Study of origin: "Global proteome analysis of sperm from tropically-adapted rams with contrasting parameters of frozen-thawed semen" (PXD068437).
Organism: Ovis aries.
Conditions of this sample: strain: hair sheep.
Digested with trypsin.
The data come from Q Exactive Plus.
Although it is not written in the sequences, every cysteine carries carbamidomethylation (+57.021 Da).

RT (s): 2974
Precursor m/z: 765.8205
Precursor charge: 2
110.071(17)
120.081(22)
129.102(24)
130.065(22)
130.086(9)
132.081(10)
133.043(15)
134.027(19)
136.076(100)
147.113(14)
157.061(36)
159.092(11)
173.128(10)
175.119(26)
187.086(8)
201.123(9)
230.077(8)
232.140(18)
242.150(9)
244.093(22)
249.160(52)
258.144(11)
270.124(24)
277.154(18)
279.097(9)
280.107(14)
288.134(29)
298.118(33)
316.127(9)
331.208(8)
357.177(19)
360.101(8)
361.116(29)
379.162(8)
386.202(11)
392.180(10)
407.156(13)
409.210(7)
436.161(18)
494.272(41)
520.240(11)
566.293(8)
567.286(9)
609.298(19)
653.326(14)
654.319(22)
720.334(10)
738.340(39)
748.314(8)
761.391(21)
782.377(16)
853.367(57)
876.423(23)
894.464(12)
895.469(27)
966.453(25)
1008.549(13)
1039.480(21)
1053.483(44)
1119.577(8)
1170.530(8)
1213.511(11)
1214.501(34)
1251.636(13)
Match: MNDMYDGETIWR
Certainty: more likely than not
Precursor neutral mass: 1529.626 Da
Explained peaks:
mz,ion
136.076,immonium Y
159.092,immonium W
175.119,y1
361.116,b3
520.240,y8^2
761.391,y6
876.423,y7
1039.480,y8
1170.530,y9